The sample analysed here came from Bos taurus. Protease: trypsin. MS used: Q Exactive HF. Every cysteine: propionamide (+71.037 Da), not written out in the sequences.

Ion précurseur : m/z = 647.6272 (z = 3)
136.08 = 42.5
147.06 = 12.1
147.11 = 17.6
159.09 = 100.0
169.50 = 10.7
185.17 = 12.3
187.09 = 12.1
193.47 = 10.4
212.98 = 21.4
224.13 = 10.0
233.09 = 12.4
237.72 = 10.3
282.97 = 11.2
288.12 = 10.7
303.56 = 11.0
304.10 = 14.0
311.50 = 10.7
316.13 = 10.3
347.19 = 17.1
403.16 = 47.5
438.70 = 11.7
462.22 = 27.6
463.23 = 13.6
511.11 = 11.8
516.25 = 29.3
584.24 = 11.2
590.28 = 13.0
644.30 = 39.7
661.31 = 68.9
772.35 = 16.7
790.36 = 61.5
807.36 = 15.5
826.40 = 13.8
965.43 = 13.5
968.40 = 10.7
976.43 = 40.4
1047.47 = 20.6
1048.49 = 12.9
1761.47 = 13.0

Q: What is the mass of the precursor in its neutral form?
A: Mass (neutral) 1939.860 Da, computed as (m/z − 1.00728) × 3.

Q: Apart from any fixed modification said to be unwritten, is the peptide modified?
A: No, none to report.

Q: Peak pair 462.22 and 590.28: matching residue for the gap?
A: Gap 128.06: glutamine (Q), residue mass 128.06.

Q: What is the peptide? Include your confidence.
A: CEVLQYSAWEAQDAEK - confident

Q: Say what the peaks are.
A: 136.08 Y immonium | 147.06 a1 | 147.11 y1 | 159.09 W immonium | 304.10 b2 | 316.13 int. WE | 347.19 y3 | 403.16 b3 | 462.22 y4 | 516.25 b4 | 590.28 y5 | 644.30 b5 | 661.31 y6 | 772.35 y7-H2O | 790.36 y7 | 807.36 b6 | 965.43 b8 | 976.43 y8 | 1047.47 y9

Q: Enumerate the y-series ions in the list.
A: y1, y3, y4, y5, y6, y7, y8 and y9.

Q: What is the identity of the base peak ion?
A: At m/z 159.09: W immonium, corresponding to the immonium ion of tryptophan.